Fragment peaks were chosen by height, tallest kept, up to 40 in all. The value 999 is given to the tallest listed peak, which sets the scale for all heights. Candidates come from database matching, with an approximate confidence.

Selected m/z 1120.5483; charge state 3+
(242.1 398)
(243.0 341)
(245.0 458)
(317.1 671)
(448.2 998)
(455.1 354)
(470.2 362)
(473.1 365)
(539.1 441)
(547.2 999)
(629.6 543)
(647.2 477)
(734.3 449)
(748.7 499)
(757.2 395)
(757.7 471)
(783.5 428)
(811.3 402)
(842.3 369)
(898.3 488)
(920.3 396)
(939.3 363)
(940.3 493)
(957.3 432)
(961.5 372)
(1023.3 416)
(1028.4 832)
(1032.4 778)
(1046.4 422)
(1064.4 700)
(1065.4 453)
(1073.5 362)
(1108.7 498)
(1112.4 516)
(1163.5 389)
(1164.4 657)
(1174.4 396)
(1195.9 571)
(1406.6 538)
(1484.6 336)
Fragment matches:
* 242.1 = b2
* 317.1 = y3
* 448.2 = y4
* 547.2 = y5
* 811.3 = b7-H2O
* 939.3 = b8-H2O
* 940.3 = b8-NH3
* 957.3 = b8
* 1028.4 = b9
* 1064.4 = y10
* 1065.4 = y10 isotope
* 1112.4 = b10-NH3
* 1163.5 = y11
Interpretation: QITQDENQATNGDDVIVINQVDESSVVMGLK
Probability correct: 90%
Modified residues: none | Elemental formula: C139H231N39O55S | Theoretical neutral mass: 3358.6198 Da | Explained intensity: 39% | Bond coverage: 8 of 30 | From protein: peptidylprolyl isomerase (Tery_2705, Q111D0) | Residues: 331-361 | Species: Trichodesmium erythraeum | Termini: one end was not made by the enzyme | Residues the ladder does not order: Q1-I2, T3-Q8, T10-Q20, D22-V26, G29-K31

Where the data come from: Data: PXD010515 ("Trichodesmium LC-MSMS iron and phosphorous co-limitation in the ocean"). Sample: Trichodesmium erythraeum IMS101. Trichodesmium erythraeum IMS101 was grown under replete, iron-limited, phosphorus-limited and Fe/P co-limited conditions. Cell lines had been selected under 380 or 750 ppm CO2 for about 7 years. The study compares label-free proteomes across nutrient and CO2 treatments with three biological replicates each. Sample details: strain: IMS101. Proteolytic enzyme: trypsin. The experiment used Orbitrap Fusion as its mass spectrometer. The fragment scans are low resolution (about ±0.5 m/z).